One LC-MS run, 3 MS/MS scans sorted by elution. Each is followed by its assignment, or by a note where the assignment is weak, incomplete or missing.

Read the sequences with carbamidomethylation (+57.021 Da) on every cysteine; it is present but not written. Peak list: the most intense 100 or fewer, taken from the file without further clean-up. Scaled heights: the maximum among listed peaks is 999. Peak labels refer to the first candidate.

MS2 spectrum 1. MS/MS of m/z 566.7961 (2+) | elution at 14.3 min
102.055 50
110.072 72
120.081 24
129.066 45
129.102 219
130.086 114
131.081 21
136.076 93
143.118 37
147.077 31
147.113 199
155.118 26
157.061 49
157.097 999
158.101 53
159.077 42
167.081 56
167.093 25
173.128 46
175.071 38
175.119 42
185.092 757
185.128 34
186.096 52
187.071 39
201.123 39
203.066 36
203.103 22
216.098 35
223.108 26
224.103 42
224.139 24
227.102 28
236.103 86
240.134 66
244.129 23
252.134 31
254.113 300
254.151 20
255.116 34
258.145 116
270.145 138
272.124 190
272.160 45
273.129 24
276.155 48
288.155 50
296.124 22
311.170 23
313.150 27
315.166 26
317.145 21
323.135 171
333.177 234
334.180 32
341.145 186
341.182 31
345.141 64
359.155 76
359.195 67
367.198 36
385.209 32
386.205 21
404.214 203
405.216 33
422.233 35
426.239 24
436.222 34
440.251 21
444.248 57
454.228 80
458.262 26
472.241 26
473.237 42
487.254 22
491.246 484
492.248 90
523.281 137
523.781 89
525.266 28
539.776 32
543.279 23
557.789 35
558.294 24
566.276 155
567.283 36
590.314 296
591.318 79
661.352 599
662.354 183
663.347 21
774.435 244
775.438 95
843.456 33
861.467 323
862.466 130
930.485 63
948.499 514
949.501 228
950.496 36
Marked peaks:
147.113,y1 +K
276.155,y2 +E
333.177,y3 +G
404.214,y4 +A
491.246,y5 +S
590.314,y6 +V
661.352,y7 +A
774.435,y8 +L
861.467,y9 +S
948.499,y10 +S
523.281,y11^2 +P
185.092,b2 +SP
272.124,b3 +S
359.155,b4 +S
472.241,b5 +L
543.279,b6 +A
129.102,y1-18
130.086,y1-17
258.145,y2-18
315.166,y3-18
386.205,y4-18
473.237,y5-18
843.456,y9-18
422.233,y9-18^2
930.485,y10-18
167.081,b2-18
254.113,b3-18
341.145,b4-18
454.228,b5-18
525.266,b6-18
157.097,a2
244.129,a3
444.248,a5
557.789,precursor-18^2
129.066,internal-AG
131.081,internal-SA-28
147.077,internal-SS-28
157.061,internal-SS-18
159.077,internal-SA
173.128,internal-SL-28
175.071,internal-SS
185.128,internal-LA
187.071,internal-GE
201.123,internal-SL
216.098,internal-SAG
254.151,internal-SLA-18
270.145,internal-SSL-18
272.160,internal-SLA
288.155,internal-SSL
345.141,internal-SAGE
359.195,internal-SSLA
385.209,internal-PSSL
102.055,immonium E
158.101,a2+i
186.096,b2+i
255.116,b3-18+i
273.129,b3+i
334.180,y3+i
405.216,y4+i
492.248,y5+i
523.781,y11^2+i
558.294,precursor-18^2+i
591.318,y6+i
662.354,y7+i
775.438,y8+i
862.466,y9+i
949.501,y10+i
950.496,y10+2i
Best match: SPSSLAVSAGEK - 99%
Formula: C47H81N13O19
Calculated monoisotopic mass: 1131.5772 Da
Backbone bonds with an ion: 11 of 11
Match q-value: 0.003

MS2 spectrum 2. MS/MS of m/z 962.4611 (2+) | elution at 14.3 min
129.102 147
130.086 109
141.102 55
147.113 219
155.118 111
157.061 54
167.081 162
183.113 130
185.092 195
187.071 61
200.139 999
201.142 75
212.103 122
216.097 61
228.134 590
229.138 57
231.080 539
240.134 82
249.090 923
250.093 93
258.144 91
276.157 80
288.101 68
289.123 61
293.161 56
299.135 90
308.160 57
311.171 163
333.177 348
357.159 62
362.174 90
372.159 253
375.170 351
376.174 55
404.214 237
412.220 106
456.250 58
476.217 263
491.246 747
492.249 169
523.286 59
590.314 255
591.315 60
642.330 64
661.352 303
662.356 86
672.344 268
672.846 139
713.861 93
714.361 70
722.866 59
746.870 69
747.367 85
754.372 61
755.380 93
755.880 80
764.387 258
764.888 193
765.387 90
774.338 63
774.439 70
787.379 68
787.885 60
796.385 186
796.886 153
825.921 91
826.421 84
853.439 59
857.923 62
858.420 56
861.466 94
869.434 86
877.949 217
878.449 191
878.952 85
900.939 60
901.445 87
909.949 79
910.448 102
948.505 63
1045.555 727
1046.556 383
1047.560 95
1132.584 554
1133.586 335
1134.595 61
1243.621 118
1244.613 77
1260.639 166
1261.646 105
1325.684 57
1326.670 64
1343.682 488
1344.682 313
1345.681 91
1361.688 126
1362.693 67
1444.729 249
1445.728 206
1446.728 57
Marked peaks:
147.113,y1 +K
276.157,y2 +E
333.177,y3 +G
404.214,y4 +A
491.246,y5 +S
590.314,y6 +V
661.352,y7 +A
774.439,y8 +L
861.466,y9 +S
948.505,y10 +S
1045.555,y11 +P
523.286,y11^2
1132.584,y12 +S
1260.639,y13 +Q
1361.688,y14 +T
746.870,y15^2 +M
129.102,y1-18
130.086,y1-17
258.144,y2-18
1243.621,y13-17
1343.682,y14-18
672.344,y14-18^2
216.097,internal-SAG
375.170,internal-NIM(ox)
376.174,internal-NIM(ox)+i
492.249,y5+i
591.315,y6+i
662.356,y7+i
672.846,y14-18^2+i
747.367,y15^2+i
1046.556,y11+i
1047.560,y11+2i
1133.586,y12+i
1134.595,y12+2i
1261.646,y13+i
1344.682,y14-18+i
1345.681,y14-18+2i
1362.693,y14+i
Best match: GNIM(ox)MTQSPSSLAVSAGEK - 50%; else GNIMM(ox)TQSPSSLAVSAGEK - 50%

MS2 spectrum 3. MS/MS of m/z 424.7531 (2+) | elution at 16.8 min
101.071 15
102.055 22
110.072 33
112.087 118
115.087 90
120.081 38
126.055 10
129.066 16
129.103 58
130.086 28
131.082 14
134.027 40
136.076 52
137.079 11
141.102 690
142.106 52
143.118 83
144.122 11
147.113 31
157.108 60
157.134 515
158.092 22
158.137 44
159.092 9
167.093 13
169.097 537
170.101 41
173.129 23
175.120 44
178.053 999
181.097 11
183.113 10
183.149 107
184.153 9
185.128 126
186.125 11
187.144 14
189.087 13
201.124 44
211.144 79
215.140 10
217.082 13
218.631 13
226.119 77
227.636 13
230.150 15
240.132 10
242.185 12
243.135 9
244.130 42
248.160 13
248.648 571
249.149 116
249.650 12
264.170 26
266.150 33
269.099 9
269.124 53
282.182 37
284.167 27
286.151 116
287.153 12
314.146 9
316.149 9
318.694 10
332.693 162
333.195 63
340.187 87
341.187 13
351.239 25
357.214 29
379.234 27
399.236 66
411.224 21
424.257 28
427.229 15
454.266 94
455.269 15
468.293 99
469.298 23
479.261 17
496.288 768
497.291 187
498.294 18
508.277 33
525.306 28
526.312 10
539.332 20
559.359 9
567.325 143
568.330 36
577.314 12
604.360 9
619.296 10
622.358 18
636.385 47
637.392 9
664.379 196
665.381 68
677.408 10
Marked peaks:
175.120,y1 +R
286.151,y2 +E(-h2o)
399.236,y3 +I
496.288,y4 +P
248.648,y4^2
567.325,y5 +A
284.167,y5^2
664.379,y6 +P
332.693,y6^2
185.128,b2 +AL
282.182,b3 +P
157.108,y1-18
158.092,y1-17
269.124,y2-17
479.261,y4-17
240.132,y4-17^2
264.170,b3-18
157.134,a2
141.102,internal-PA-28
169.097,internal-PA
183.149,internal-LP-28
211.144,internal-LP
266.150,internal-PAP
379.234,internal-LPAP
112.087,immonium R-17
142.106,internal-PA-28+i
158.137,a2+i
170.101,internal-PA+i
184.153,internal-LP-28+i
249.149,y4^2+i
249.650,y4^2+2i
287.153,y2+i
333.195,y6^2+i
497.291,y4+i
498.294,y4+2i
568.330,y5+i
665.381,y6+i
Best match: ALPAPIE(-h2o)R - 90%
Formula: C39H65N11O10
Calculated monoisotopic mass: 847.4916 Da
Backbone bonds with an ion: 6 of 7
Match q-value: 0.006

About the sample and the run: The proteins had been digested by trypsin. The spectra come from Q Exactive HF, and fragmentation was by HCD.